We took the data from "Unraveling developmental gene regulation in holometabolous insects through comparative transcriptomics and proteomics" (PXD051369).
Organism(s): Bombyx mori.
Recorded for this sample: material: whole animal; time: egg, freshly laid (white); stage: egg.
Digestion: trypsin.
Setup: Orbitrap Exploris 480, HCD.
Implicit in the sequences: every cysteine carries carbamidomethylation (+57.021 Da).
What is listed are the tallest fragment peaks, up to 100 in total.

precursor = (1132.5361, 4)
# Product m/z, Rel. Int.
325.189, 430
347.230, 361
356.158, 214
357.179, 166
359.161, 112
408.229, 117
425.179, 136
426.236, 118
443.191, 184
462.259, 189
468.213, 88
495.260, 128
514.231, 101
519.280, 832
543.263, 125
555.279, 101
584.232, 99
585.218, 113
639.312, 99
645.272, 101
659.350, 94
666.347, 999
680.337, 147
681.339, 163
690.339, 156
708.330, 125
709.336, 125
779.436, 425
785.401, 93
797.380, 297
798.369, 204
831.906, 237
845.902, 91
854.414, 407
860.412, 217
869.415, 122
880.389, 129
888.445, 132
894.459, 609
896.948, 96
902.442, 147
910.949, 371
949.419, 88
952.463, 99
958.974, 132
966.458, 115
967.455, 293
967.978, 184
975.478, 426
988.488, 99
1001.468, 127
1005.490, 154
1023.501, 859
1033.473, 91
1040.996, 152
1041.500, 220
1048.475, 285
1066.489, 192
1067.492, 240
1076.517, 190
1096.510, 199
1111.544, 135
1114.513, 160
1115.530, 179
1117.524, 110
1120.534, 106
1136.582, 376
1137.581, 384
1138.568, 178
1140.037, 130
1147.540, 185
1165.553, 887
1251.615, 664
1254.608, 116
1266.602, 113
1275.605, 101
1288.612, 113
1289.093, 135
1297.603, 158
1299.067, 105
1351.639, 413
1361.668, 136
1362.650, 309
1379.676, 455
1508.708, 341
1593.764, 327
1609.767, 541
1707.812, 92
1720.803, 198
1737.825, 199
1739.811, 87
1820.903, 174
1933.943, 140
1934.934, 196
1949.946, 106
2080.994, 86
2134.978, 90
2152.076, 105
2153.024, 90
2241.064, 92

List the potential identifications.
EVDINHGDSVVWK[Glutaryl]NIEMASGPNSPVQTEQDIEDIFGDSLK
ID confidence: 90%

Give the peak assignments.
y6 666.347, b11 1165.553, y9 1023.501, y5 519.280, y11 1251.615, y8 894.459, y14 1609.767, y12 1379.676, PVQ internal 325.189, b16++ 975.478, y7 779.436, b12 1351.639, b14++ 854.414, y10 iso1 1137.581, y10 1136.582, b15++ 910.949, y3 347.230, y13 1508.708, b13 1593.764, y12-NH3 1362.650, b13++ 797.380, b10-H2O 1048.475, b18-H2O++ 1067.492, b17++ iso1 1041.500, y15-H2O++ 860.412, SGPN internal 356.158, b21+++ 798.369, y15 1737.825, y15-NH3 1720.803, y17 iso1 1934.934, b10 1066.489, b18++ 1076.517, y4 462.259, b11-H2O 1147.540, b15 1820.903, K[Glutaryl]N internal 357.179, y12-H2O++ 681.339, b23++ 1297.603, y12++ 690.339, y9-H2O 1005.490, b17++ 1040.996, a6 680.337, b15-NH3++ 902.442, y17 1933.943, y12-H2O 1361.668, b23-NH3++ 1289.093, y17-NH3++ 958.974, b20-NH3++ 1140.037, b8 880.389, PNSPV internal 495.260, b6 708.330, y15++ 869.415, PVQT internal 426.236, b16-H2O++ 966.458, b23-H2O++ 1288.612, QTE internal 359.161, b16 1949.946, PVQTE internal 555.279, b14 1707.812, b14-NH3++ 845.902, y19 2134.978, b9-H2O 949.419, b17 2080.994

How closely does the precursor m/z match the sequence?
The error is +1.8 ppm, given a calculated m/z of 1132.5341.

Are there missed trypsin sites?
Zero missed sites.

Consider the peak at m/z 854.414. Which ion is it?
m/z: 854.414 | Ion: b14++ | Description: the first 14 residues (EVDINHGDSVVWKN), charge 2+

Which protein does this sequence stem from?
Egg-specific protein (693022, Q17219), residues 120 to 159.